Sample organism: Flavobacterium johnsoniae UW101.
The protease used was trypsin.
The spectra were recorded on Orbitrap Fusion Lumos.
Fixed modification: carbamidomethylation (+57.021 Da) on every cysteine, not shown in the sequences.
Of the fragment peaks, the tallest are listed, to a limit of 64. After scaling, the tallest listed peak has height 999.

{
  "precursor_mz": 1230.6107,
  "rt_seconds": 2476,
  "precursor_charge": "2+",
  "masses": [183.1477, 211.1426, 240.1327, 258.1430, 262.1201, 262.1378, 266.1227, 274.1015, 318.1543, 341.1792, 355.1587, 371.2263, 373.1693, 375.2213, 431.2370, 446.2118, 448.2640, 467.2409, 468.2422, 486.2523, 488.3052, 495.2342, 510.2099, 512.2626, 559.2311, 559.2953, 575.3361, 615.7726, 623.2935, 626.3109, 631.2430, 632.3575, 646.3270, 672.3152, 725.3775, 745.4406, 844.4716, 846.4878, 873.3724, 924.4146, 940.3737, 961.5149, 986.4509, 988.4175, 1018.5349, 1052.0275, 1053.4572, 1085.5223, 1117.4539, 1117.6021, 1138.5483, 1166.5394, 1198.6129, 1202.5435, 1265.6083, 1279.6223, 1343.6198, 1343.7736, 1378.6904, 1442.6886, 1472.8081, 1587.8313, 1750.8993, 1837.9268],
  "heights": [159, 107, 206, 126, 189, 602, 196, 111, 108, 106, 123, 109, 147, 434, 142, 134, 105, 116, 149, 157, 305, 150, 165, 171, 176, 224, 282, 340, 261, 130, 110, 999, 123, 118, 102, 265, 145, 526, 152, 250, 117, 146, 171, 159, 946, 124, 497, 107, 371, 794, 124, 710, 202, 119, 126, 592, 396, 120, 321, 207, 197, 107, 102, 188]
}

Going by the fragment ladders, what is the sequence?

The precursor at m/z 1230.6107 with charge 2+ has a neutral mass of 2459.207 Da.

y series, C-terminal end first, starting from the mass of water plus a proton (19.018):
y2 262.1378: +243.1200 = a gap that fits D + K, or G + W, or R + S (order open)
y3 375.2213: +113.0835 = L/I
y4 488.3052: +113.0839 = L/I
y5 575.3361: +87.0309 = S
y6 632.3575: +57.0214 = G
y7 745.4406: +113.0831 = L/I
y8 846.4878: +101.0472 = T
y9 961.5149: +115.0271 = D
y10 1018.5349: +57.0200 = G
y11 1117.6021: +99.0672 = V
y13 1343.7736: +226.1715 = tentatively L/I + L/I
y14 1472.8081: +129.0345 = E
y15 1587.8313: +115.0232 = D
y16 1750.8993: +163.0680 = Y
y17 1837.9268: +87.0275 = S
End of the y ladder to MH+: 622.29 = a stretch that the mass alone does not identify

For the b series, read from the N-terminus and start from a proton (1.007):
b2 211.1426: +210.1353 = a gap that fits L/I + P (order open)
b4 495.2342: +284.0916 = a gap that fits H + M(+15.99) (order open)
b5 623.2935: +128.0593 = Q
b(n) 988.4175: +365.1240 = a stretch that the mass alone does not identify
b(n) 1117.4539: +129.0364 = E
b(n) 1343.6198: +226.1659 = tentatively L/I + L/I
b(n) 1442.6886: +99.0688 = V

So far the sequence reads <gap 210.1353><gap 284.0916>QSYDE<gap 226.1659>VGDTLGSLL<gap 243.1200>, with masses in place of the unread parts. L = Leu or Ile.

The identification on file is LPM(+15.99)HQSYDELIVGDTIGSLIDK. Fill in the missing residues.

210.1353 Da is LP, whose residues add up to 210.137.
284.0916 Da is M(+15.99)H, whose residues add up to 284.094.
226.1659 Da is LI, whose residues add up to 226.168.
243.1200 Da is DK, whose residues add up to 243.122.
The peptide's calculated mass is 2459.225 Da.

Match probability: 0.99
Assignments: 262.14 -> y2, 375.22 -> y3, 488.31 -> y4, 575.34 -> y5, 632.36 -> y6, 745.44 -> y7, 846.49 -> y8, 961.51 -> y9, 1018.53 -> y10, 1117.60 -> y11, 1343.77 -> y13, 1472.81 -> y14, 1587.83 -> y15, 1750.90 -> y16, 1837.93 -> y17, 1052.03 -> y19^2, 211.14 -> b2, 495.23 -> b4, 623.29 -> b5, 988.42 -> b8, 1117.45 -> b9, 1343.62 -> b11, 672.32 -> b11^2, 1442.69 -> b12, 431.24 -> b4-64, 559.30 -> b5-64, 646.33 -> b6-64, 924.41 -> b8-64, 1053.46 -> b9-64, 1166.54 -> b10-64, 1279.62 -> b11-64, 1378.69 -> b12-64, 183.15 -> a2, 467.24 -> a4, 1198.61 -> precursor-64^2, 240.13 -> internal-IGS-18, 258.14 -> internal-IGS, 266.12 -> internal-HQ, 274.10 -> internal-GDT, 371.23 -> internal-IGSL, 373.17 -> internal-VGDT, 510.21 -> internal-PM(+15.99)HQ